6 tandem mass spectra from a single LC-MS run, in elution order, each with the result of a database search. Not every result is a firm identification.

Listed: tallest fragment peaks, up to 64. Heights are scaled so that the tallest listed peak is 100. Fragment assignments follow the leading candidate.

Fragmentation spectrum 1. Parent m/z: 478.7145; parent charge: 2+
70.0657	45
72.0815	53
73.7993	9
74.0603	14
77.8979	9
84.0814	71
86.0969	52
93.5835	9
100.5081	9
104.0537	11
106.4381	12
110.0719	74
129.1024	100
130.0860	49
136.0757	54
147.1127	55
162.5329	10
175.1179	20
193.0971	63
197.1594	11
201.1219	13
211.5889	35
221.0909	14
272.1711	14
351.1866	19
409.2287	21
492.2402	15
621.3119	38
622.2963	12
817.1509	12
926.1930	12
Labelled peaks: none made
Proposed peptide: unidentified

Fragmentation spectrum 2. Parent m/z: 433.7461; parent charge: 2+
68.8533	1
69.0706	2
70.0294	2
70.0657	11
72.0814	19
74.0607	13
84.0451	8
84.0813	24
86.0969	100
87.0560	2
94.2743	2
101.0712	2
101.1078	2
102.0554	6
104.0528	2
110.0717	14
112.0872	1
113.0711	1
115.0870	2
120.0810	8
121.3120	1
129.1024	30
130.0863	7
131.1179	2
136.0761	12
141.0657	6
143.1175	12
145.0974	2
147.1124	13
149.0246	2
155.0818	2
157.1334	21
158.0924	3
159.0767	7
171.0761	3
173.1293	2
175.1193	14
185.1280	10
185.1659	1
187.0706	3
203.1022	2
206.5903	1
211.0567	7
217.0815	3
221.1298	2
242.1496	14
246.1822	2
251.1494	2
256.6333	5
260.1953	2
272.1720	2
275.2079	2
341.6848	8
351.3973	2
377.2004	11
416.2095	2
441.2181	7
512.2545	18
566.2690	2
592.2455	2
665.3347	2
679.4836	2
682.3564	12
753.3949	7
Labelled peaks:
175.1193	y1
441.2181	y3
512.2545	y4
256.6333	y4^2+
682.3564	y6
341.6848	y6^2+
753.3949	y7
377.2004	y7^2+
185.1280	b2
242.1496	b3
158.0924	y1-17
665.3347	y6-17
157.1334	a2
84.0451	immonium E-18
86.0969	immonium L/I
102.0554	immonium E
110.0717	immonium H
112.0872	immonium R-17
Proposed peptide: IAGIAHER (more likely than not)

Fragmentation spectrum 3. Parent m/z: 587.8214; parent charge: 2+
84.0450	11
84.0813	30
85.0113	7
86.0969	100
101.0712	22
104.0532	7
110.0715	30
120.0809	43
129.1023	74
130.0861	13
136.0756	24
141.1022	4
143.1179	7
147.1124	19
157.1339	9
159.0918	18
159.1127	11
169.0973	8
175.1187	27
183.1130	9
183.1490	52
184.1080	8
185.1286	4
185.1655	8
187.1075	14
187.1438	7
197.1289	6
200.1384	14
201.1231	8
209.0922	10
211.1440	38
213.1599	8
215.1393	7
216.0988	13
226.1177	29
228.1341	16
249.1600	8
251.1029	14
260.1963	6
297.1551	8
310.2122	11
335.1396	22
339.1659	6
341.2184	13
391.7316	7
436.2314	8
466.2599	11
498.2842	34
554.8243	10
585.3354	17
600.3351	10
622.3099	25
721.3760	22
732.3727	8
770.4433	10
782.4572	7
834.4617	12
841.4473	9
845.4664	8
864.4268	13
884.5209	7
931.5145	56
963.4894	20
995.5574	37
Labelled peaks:
175.1187	y1
436.2314	y3
622.3099	y4
721.3760	y5
834.4617	y6
931.5145	y7
466.2599	y7^2+
226.1177	b2-18
310.2122	internal PLV
84.0813	immonium K-17
86.0969	immonium L/I
120.0809	immonium F
159.0918	immonium W
Proposed peptide: DKPLVWFNR (highly likely)
Modified residues: none
Monoisotopic mass: 1173.6295 Da
Precursor mass error: -1.0 ppm

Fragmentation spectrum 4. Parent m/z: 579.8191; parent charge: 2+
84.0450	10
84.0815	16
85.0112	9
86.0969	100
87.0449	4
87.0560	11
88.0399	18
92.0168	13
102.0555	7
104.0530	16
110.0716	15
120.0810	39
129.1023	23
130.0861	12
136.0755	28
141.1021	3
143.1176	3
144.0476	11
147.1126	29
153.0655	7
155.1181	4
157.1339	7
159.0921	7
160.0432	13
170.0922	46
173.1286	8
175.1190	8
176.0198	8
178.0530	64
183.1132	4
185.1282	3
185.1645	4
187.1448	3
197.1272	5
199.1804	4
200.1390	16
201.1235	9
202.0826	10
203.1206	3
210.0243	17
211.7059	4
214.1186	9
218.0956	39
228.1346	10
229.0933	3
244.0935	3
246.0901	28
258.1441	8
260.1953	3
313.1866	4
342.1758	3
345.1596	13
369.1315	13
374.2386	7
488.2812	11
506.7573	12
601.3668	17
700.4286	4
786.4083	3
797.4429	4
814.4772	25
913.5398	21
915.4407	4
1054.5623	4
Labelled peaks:
147.1126	y1
260.1953	y2
814.4772	y8
913.5398	y9
246.0901	b2
345.1596	b3
129.1023	y1-18
130.0861	y1-17
797.4429	y8-17
218.0956	a2
228.1346	internal VGA
342.1758	internal NVGA
84.0450	immonium Q-17
84.0815	immonium K-17
86.0969	immonium L/I
87.0560	immonium N
104.0530	immonium M
Proposed peptide: MNVGAQNALLK (less likely)

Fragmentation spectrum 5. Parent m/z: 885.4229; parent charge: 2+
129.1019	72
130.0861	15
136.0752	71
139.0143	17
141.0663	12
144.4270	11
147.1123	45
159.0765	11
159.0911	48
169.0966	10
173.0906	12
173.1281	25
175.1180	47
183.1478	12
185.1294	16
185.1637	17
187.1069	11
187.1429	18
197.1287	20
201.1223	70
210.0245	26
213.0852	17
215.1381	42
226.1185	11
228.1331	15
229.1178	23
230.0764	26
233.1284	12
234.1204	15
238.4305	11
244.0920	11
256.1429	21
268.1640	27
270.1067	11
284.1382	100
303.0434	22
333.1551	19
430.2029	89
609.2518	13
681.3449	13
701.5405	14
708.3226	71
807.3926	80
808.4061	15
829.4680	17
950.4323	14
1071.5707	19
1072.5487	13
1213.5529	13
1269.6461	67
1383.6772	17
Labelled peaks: none made
Proposed peptide: none found

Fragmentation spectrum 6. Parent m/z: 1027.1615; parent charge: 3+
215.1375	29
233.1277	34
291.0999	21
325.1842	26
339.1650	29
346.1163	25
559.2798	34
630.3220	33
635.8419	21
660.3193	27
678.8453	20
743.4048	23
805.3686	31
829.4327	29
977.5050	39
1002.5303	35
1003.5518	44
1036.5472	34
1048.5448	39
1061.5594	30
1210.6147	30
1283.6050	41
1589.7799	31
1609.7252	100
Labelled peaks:
559.2798	y5
630.3220	y6
743.4048	y7
977.5050	y9
1048.5448	y10
1609.7252	y15
805.3686	b7
339.1650	b3-18
215.1375	a2
Proposed peptide: EINVSDFVHTNITPYEGDASFLAGPTER (highly likely)
Modified residues: none
Monoisotopic mass: 3078.4571 Da
Precursor mass error: +1.8 ppm

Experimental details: Sample conditions: organism: human gut metagenome; material: feces; clinical group: healthy; extract: protein fraction from sequential DNA/RNA/protein extraction, in-gel tryptic digest. The proteins had been digested by trypsin. Acquisition was done on Q Exactive HF.